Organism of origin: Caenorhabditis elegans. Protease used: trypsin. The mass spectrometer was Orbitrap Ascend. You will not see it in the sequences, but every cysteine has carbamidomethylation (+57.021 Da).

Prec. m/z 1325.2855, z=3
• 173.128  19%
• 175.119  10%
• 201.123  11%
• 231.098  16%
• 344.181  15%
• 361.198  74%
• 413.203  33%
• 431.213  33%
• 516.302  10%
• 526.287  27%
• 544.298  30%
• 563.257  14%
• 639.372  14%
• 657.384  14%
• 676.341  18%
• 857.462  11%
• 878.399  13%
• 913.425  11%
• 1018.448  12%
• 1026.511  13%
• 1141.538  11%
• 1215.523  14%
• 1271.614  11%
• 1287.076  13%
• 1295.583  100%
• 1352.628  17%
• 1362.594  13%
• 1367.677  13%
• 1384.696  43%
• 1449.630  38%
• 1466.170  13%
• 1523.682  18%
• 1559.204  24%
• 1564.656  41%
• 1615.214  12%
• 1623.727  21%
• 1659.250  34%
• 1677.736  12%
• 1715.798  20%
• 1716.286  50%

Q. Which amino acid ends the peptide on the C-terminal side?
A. Arginine (R).

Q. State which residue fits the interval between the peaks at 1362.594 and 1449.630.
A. They sit 87.036 apart, and that matches serine (S) (residue mass 87.032).

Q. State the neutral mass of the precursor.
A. 3972.835 Da, the result of (m/z minus 1.00728) times 3.

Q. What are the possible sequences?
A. SITEIIAEADNNIPSEQIDKDIDSFSSYSDISDWR, probability 99%

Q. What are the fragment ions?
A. a2 (173.128); y1 (175.119); b2 (201.123); int TE (231.098); int ITE (344.181); y2 (361.198); b4-H2O (413.203); b4 (431.213); a5 (516.302); b5-H2O (526.287); b5 (544.298); y4 (563.257); b6-H2O (639.372); b6 (657.384); y5 (676.341); b8 (857.462); y7 (878.399); y17^2 (1018.448); y10 (1215.523); b12 (1271.614); y22-NH3^2 (1287.076); y22^2 (1295.583); y11 (1362.594); b13-NH3 (1367.677); b13 (1384.696); y12 (1449.630); y25^2 (1466.170); y26^2 (1523.682); y27^2 (1559.204); y13 (1564.656); y28-NH3^2 (1615.214); y28^2 (1623.727); y29^2 (1659.250); y14 (1677.736)

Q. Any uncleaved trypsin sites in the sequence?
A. 1 (after K20).

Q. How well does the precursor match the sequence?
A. The computed m/z is 1325.2869; the error is therefore -1.1 ppm.

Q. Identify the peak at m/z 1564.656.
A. m/z 1564.656, ion y13, the last 13 residues (DSFSSYSDISDWR), charge 1+.

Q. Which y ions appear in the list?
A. y1, y2, y4, y5, y7, y10, y11, y12, y13, y14, y17, y22, y25, y26, y27, y28 and y29.